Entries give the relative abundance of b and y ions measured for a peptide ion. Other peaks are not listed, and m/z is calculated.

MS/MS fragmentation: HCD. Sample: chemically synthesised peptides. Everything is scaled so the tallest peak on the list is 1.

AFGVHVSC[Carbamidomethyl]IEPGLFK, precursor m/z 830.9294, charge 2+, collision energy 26
147.113:0.20 y1
276.134:0.17 b3
294.181:0.42 y2
512.262:0.35 b5
561.340:1.00 y5
611.330:0.51 b6
627.800:0.13 b12^2
643.832:0.96 y11^2
721.877:0.32 y13^2
795.411:0.18 y14^2
971.477:0.13 b9
1050.529:0.82 y9
1100.519:0.64 b10
1149.597:0.38 y10
1286.656:0.28 y11
1367.678:0.12 b13
1514.746:0.20 b14

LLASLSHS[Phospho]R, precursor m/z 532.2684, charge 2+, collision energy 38
175.119:0.20 y1
227.175:1.00 b2
283.608:0.02 y4^2
298.213:0.14 b3
342.117:0.04 y2
383.666:0.06 y6^2
385.245:0.05 b4
419.184:0.04 y7^2
566.208:0.10 y4
766.324:0.11 y6
837.361:0.18 y7
950.445:0.03 y8

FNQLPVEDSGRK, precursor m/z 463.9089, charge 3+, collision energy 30
147.113:0.05 y1
224.137:0.12 y4^2
262.119:0.18 b2
281.651:0.03 y5^2
346.172:0.03 y6^2
360.235:0.04 y3
390.177:0.14 b3
395.706:0.04 y7^2
444.233:1.00 y8^2
447.267:0.18 y4
500.775:0.20 y9^2
503.261:0.11 b4
562.294:0.25 y5
564.804:0.04 y10^2
600.314:0.04 b5
621.826:0.05 y11^2
691.337:0.43 y6
790.405:0.16 y7
887.458:0.60 y8
1000.542:0.04 y9